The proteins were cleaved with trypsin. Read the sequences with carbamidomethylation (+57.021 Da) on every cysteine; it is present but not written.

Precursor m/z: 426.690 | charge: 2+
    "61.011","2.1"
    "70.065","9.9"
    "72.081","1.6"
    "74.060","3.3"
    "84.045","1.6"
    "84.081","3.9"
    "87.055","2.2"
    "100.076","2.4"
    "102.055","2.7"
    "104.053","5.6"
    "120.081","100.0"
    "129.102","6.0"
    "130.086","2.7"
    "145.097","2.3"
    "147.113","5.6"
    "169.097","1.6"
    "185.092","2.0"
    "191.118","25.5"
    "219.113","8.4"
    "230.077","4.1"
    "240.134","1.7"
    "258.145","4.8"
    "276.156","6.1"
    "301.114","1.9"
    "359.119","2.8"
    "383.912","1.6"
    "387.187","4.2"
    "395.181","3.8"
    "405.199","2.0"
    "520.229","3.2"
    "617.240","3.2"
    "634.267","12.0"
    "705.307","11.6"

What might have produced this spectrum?
FANDEEK (99%)

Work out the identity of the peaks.
84.045 [immonium E-18]; 84.081 [immonium K-17]; 87.055 [immonium N]; 102.055 [immonium E]; 120.081 [immonium F]; 129.102 [y1-18]; 130.086 [y1-17]; 147.113 [y1]; 191.118 [a2]; 219.113 [b2]; 230.077 [int ND]; 258.145 [y2-18]; 276.156 [y2]; 301.114 [int AND]; 359.119 [int NDE]; 387.187 [y3-18]; 405.199 [y3]; 520.229 [y4]; 617.240 [y5-17]; 634.267 [y5]; 705.307 [y6]

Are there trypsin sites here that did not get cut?
No.